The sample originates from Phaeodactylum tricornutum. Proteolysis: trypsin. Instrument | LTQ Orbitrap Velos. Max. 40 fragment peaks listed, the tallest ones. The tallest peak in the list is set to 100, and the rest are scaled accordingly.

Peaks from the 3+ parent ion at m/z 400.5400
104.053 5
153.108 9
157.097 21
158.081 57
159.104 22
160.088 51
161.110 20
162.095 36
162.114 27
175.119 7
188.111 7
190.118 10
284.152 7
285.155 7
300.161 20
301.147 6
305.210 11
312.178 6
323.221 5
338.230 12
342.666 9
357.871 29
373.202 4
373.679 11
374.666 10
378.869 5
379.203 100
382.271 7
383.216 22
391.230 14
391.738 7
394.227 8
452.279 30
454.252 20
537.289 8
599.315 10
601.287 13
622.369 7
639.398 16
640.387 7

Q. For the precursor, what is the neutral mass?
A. First m/z − 1.00728, then × 3: 1198.598 Da.

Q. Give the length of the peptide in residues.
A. 7 amino acid residues.

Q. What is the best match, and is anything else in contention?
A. [+304.2054]-FM[+15.9949]M[+15.9949]AAHR
Confidence: very likely

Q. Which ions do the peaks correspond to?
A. imm. M at 104.053, y1 at 175.119, y5(2+) at 301.147, tag ion at 305.210, y2 at 312.178, y6-CH4SO(2+) at 342.666, y6(2+) at 374.666, prec-CH4SO(3+) at 379.203, y3 at 383.216, b1 at 452.279, y4 at 454.252, y5-CH4SO at 537.289, b2 at 599.315, y5 at 601.287

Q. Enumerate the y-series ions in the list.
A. y1, y2, y3, y4, y5 and y6.

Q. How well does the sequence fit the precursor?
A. A theoretical m/z of 400.5371 puts the error at +7.3 ppm.